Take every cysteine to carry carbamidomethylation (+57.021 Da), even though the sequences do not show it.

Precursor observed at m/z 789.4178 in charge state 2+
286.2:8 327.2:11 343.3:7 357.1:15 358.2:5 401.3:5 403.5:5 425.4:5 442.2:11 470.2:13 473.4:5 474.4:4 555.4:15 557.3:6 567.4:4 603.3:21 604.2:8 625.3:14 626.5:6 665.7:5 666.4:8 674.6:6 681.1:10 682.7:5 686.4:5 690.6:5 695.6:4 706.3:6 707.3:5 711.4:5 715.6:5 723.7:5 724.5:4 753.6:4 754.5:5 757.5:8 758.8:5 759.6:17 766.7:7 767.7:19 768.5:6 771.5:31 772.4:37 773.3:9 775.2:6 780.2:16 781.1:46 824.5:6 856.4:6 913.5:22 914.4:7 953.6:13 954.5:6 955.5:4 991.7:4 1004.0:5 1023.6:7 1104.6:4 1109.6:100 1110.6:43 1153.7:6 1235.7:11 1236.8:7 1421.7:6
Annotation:
625.3,y5
754.5,y6 +E
1235.7,y11
1421.7,y13 +GE
343.3,b3 +RGE
711.4,b7
824.5,b8 +I
953.6,b9 +E
1153.7,b11 +TV
780.2,p-18^2+
954.5,b9 13C
1236.8,y11 13C
First choice: RGEGPTLIETVSYR, probability 99%
Precursor error: +0.1 ppm
Bonds covered: 6 of 13
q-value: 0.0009
Source protein: 2-oxoisovalerate dehydrogenase subunit alpha (HNR31_000137, A0A7W0BXB0)
Protein positions: 235-248
Precursor neutral mass: 1576.821 Da
Stretches of unproven order: G2-E3, G4-L7, T10-V11, S12-R14

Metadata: Sample organism: Thermaerobacillus caldiproteolyticus. Sample details: strain: 1A02591; material: culture supernatant (secretome); medium: casein medium (0.3% casein, 0.2% yeast extract, artificial seawater, pH 7.5); time: 12 h growth at 55°C; extract: TCA/acetone precipitated proteins, trypsin digest; genome: JAEILW000000000. Digested with trypsin. Spectra were acquired by CID fragmentation; the instrument was LTQ Orbitrap Elite. MS2 resolution: low (0.5 m/z tolerance).